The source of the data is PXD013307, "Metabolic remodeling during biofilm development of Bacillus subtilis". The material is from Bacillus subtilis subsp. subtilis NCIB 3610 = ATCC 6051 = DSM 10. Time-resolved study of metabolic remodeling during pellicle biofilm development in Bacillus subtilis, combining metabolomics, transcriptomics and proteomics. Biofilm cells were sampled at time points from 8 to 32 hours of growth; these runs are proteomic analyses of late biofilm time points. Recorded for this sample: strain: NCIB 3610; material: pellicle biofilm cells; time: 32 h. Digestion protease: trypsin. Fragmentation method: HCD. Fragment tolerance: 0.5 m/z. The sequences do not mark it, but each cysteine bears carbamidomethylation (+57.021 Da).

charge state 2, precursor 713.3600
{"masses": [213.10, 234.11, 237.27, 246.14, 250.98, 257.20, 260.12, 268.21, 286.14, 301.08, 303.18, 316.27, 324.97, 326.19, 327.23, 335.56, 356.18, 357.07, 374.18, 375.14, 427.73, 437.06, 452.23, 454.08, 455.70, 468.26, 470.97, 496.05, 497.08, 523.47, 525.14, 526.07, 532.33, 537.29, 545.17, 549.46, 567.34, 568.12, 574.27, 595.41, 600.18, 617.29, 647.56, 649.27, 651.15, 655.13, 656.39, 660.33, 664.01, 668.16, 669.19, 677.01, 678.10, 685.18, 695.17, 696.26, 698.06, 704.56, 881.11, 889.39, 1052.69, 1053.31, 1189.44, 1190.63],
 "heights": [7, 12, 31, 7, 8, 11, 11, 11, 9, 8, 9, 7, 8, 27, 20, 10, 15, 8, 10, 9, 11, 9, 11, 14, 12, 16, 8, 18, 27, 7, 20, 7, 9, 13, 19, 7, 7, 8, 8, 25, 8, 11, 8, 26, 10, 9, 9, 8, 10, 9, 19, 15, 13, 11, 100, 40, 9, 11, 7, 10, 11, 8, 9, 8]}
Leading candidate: VHHYNTEPSTIK (99%)
Mods: none | Chemical formula: C63H96N18O20 | Calculated mass: 1424.7048 Da | Error: +0.4 ppm | From protein: Sensory transduction protein BceR (bceR, O34951) | Position in protein: 119-130 | Precursor neutral mass: 1424.705 Da | Order taken from the database: T6-E7, P8-T10, I11-K12
Assigned peaks:
260.12 → y2+
545.17 → y5+
889.39 → y8+
1052.69 → y9+
595.41 → y10++
664.01 → y11++
237.27 → b2+
374.18 → b3+
537.29 → b4+
651.15 → b5+
656.39 → y6-H2O+
356.18 → b3-H2O+
704.56 → parent-H2O++